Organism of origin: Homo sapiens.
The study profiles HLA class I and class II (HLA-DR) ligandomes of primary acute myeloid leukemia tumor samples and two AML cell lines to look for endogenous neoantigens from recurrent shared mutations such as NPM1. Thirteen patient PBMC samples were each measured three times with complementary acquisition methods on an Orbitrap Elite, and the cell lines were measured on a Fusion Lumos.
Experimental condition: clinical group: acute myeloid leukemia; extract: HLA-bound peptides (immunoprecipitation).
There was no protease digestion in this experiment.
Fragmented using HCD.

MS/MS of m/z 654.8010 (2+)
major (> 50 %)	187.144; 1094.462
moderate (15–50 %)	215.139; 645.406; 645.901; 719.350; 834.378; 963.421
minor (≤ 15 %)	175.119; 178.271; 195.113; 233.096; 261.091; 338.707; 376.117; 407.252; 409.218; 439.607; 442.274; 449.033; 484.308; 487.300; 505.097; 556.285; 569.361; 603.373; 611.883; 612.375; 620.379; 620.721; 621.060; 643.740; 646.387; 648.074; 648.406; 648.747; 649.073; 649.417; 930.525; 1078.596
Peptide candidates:
  TIMEDYFAYR, probability 99%
Theoretical neutral mass: 1307.5856 Da
Precursor mass error: +1.4 ppm
Matched intensity: 64%
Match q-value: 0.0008
Stretches of unproven order: T1-I2, A8-Y9
Peak labels: 175.119 y1+; 409.218 y3+; 556.285 y4+; 719.350 y5+; 834.378 y6+; 963.421 y7+; 1094.462 y8+; 215.139 b2+; 187.144 a2+; 233.096 int(ME-CO); 261.091 int(ME); 376.117 int(MED)